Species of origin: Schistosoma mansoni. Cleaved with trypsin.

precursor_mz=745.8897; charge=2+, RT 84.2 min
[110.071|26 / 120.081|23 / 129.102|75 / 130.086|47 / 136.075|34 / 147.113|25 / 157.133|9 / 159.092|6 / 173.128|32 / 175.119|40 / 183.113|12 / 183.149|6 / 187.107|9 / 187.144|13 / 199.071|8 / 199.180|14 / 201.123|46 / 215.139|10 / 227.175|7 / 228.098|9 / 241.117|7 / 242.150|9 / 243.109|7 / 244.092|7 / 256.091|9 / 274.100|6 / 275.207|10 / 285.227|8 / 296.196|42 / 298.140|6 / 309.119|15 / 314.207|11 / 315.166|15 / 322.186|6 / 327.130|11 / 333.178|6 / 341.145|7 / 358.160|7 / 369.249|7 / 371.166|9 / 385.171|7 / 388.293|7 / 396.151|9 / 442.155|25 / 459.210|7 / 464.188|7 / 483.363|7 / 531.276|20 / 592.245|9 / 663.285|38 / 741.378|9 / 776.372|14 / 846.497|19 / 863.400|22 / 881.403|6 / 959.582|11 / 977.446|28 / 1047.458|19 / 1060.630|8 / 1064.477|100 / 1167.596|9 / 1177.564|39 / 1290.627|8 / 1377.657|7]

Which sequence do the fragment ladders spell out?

Precursor m/z = 745.8897, charge = 2+, neutral mass = 1489.765 Da.

Stepping through the y ions from the C-terminus, beginning from water plus a proton (19.018):
y1 175.119: +156.101 = R
y3 464.188: +289.069 = a gap consistent with C(+57.02) + E
y4 592.245: +128.057 = Q
y5 663.285: +71.040 = A
y6 776.372: +113.087 = L/I
y7 863.400: +87.028 = S
y8 977.446: +114.046 = N
y9 1064.477: +87.031 = S
y10 1177.564: +113.087 = L/I
Remaining mass between the last y ion and MH+: 313.21 = a gap of unknown composition

b series read N-terminus first; origin at a proton (1.007):
b2 201.123: +200.116 = a gap consistent with L/I + S, or T + V
b3 314.207: +113.084 = L/I

The steps fix [200.116]LLSNSLAQ[289.069]R, where a mass stands for residues that they leave open. Each L may be isoleucine.

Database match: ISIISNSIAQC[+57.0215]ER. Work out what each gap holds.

200.116 = IS (calculated 200.116)
289.069 = C[+57.0215]E (calculated 289.073)
The whole peptide comes to 1489.756 Da, against 1489.765 measured.

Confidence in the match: fairly high
Matched peaks: y1+ (175.119) | y3+ (464.188) | y4+ (592.245) | y5+ (663.285) | y6+ (776.372) | y7+ (863.400) | y8+ (977.446) | y9+ (1064.477) | y10+ (1177.564) | y11+ (1290.627) | y12+ (1377.657) | b2+ (201.123) | b3+ (314.207) | y9-NH3+ (1047.458) | b2-H2O+ (183.113) | b3-H2O+ (296.196) | a2+ (173.128) | int II-CO (199.180) | int II (227.175) | int ISN (315.166)